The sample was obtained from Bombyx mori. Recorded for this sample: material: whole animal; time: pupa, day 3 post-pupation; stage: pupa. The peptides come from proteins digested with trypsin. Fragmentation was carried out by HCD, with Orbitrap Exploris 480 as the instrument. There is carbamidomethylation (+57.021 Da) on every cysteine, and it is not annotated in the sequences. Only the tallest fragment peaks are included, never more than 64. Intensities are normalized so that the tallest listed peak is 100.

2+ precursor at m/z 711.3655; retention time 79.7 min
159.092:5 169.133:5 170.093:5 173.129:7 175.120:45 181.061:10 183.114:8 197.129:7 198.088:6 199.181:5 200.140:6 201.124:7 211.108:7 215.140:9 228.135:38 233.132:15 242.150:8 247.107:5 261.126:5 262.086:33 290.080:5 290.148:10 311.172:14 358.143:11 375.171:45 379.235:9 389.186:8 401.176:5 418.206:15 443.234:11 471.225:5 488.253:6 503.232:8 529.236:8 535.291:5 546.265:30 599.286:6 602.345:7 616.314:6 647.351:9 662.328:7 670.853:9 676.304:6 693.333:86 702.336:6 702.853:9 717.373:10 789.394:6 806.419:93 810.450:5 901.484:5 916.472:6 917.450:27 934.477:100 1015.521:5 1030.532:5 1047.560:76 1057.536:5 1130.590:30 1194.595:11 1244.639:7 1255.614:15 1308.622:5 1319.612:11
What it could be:
1. INM(ox)LQLFQQDR [0.99]
PTMs: oxidation on M3 | Theoretical neutral mass: 1420.7133 Da | Bonds covered: 9 of 10 | Taxon: Bombyx mori | Neutral mass: 1420.716 Da
What each peak is:
- y(1), 175.120
- a(2), 200.140
- b(2)-NH3, 211.108
- b(2), 228.135
- int. M(ox)L-CO, 233.132
- int. LQ, 242.150
- int. M(ox)L, 261.126
- int. NM(ox), 262.086
- y(2), 290.148
- b(3)-CH4SO, 311.172
- b(3)-NH3, 358.143
- b(3), 375.171
- int. M(ox)LQ, 389.186
- y(3)-NH3, 401.176
- y(3), 418.206
- b(4)-NH3, 471.225
- b(4), 488.253
- int. NM(ox)LQ, 503.232
- y(4)-NH3, 529.236
- y(4), 546.265
- b(5)-NH3, 599.286
- b(5), 616.314
- y(5)-NH3, 676.304
- y(5), 693.333
- precursor-NH3²⁺, 702.853
- y(6)-NH3, 789.394
- y(6), 806.419
- y(7)-H2O, 916.472
- y(7)-NH3, 917.450
- y(7), 934.477
- y(8)-NH3, 1030.532
- y(8), 1047.560
- y(9), 1194.595
- y(10)-CH4SO, 1244.639